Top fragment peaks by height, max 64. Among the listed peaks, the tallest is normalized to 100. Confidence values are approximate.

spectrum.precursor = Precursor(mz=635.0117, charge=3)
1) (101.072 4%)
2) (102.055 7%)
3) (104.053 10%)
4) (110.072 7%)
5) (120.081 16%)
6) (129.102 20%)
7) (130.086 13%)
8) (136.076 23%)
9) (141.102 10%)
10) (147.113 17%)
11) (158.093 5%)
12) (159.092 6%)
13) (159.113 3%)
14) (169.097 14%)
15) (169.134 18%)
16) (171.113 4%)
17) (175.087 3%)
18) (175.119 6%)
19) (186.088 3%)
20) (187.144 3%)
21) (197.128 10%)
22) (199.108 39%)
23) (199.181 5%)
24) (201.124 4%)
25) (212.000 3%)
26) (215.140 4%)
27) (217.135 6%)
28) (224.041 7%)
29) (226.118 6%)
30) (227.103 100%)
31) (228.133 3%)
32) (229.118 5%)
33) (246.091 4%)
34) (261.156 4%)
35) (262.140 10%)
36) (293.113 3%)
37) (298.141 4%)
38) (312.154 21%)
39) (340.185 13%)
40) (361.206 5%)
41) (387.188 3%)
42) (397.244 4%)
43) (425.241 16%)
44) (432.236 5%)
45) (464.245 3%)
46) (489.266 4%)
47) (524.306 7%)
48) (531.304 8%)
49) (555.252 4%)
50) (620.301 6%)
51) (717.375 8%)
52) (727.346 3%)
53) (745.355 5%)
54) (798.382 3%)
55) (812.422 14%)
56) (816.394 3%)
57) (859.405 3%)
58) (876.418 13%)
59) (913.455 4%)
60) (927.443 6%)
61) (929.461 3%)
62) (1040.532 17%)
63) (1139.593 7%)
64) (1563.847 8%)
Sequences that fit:
1. PEIPVDLVIDHSVQVDK [secure]
Mods: none | Chemical formula: C85H139N21O28 | Precursor error: +1.8 ppm | Cleavages seen: 10 of 16 | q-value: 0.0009 | Observed mass: 1902.013 Da | Specificity: one end was not made by the enzyme | Residues the ladder does not order: P1-E2, P4-L7, H11-V13
Ion assignments: 227.103 (b2), 199.108 (a2), 312.154 (int(PVD)), 129.102 (y1-H2O), 169.134 (int(PV-CO)), 147.113 (y1), 1040.532 (y9), 425.241 (int(IPVD)), 812.422 (y7), 130.086 (y1-NH3), 340.185 (b3), 262.140 (y2), 197.128 (int(PV)), 1563.847 (y14), 110.072 (imm. H), 1139.593 (y10), 102.055 (imm. E), 524.306 (int(PVDLV)), 927.443 (y8), 361.206 (y3), 229.118 (int(DL)), 101.072 (imm. Q), 201.124 (int(DL-CO)), 489.266 (y4), 228.133 (int(VQ))

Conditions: Origin (species): Bacillus subtilis subsp. subtilis str. 168. Cleavage enzyme: trypsin. Spectrometer: Q Exactive.